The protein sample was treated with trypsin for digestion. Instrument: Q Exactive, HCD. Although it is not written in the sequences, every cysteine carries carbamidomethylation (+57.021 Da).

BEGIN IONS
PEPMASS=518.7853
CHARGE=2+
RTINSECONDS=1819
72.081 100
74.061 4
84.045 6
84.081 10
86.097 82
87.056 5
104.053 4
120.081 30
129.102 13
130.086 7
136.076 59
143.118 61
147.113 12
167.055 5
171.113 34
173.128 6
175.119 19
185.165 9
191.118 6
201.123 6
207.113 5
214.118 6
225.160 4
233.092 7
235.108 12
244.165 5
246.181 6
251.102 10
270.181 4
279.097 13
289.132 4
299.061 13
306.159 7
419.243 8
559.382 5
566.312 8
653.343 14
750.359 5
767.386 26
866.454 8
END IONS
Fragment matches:
immonium V	72.081
immonium L/I	86.097
immonium N	87.056
immonium M	104.053
immonium F	120.081
a2	143.118
b2	171.113
y1	175.119
internal SF-CO	207.113
internal VN	214.118
internal SF	235.108
b3	270.181
y2-NH3	289.132
y2	306.159
y3	419.243
y4	566.312
y5	653.343
y6-NH3	750.359
y6	767.386
y7	866.454
Candidate: GLVNSFLMR
Match probability: 99%
Modifications: none
Error: +2.4 ppm
Intensity explained: 68%
Precursor neutral mass: 1035.556 Da
Stretches of unproven order: G1-L2